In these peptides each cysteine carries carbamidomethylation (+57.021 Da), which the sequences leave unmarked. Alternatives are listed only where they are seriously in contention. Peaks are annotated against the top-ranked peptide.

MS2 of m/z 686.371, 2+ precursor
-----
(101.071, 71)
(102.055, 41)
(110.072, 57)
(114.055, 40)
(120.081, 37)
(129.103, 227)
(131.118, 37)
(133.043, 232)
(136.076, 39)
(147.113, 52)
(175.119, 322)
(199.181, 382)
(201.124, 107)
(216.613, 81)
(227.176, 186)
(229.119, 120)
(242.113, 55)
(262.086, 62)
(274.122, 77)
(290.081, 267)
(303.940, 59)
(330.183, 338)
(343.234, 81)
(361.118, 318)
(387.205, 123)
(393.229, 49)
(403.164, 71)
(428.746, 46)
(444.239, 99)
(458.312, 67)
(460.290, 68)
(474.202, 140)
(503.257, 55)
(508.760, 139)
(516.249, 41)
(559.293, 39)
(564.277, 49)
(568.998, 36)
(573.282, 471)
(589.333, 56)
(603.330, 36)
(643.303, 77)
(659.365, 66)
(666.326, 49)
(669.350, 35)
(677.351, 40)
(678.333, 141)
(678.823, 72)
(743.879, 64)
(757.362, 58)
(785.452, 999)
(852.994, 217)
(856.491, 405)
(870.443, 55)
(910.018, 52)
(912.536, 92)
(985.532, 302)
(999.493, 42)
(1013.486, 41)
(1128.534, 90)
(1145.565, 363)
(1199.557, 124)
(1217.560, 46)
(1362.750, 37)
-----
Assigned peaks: {"y1 +R": 175.12, "y4 +SVV": 460.29, "y5 +E": 589.33, "y7 +PV": 785.45, "y7^2": 393.23, "y8 +A": 856.49, "y8^2": 428.75, "y9 +E": 985.53, "y10 +C": 1145.57, "y10^2": 573.28, "b2 +IL": 227.18, "b3 +C": 387.21, "b4 +E": 516.25, "b9": 999.49, "y10-NH3": 1128.53, "y10-H2O^2": 564.28, "b6-H2O": 666.33, "a2": 199.18, "int(VE-CO)": 201.12, "int(VE)": 229.12, "int(CE-CO)": 262.09, "int(LC)": 274.12, "int(CE)": 290.08, "int(CEA)": 361.12, "int(LCE)": 403.16, "int(LCEA)": 474.20, "imm(E)": 102.06, "imm(C(cam))": 133.04}
Sequence: ILCEAPVESVVR
Probability correct: 0.99
Monoisotopic mass: 1370.7228 Da
Cleavages seen: 8 of 11
Measured neutral mass: 1370.727 Da
Stretches of unproven order: P6-V7

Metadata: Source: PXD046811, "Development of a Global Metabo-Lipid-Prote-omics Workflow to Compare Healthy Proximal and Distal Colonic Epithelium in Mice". Derived from Mus musculus. Recorded for this sample: genotype: wild type; health: healthy. Digestion enzyme: trypsin. Acquisition: HCD on Q Exactive HF-X.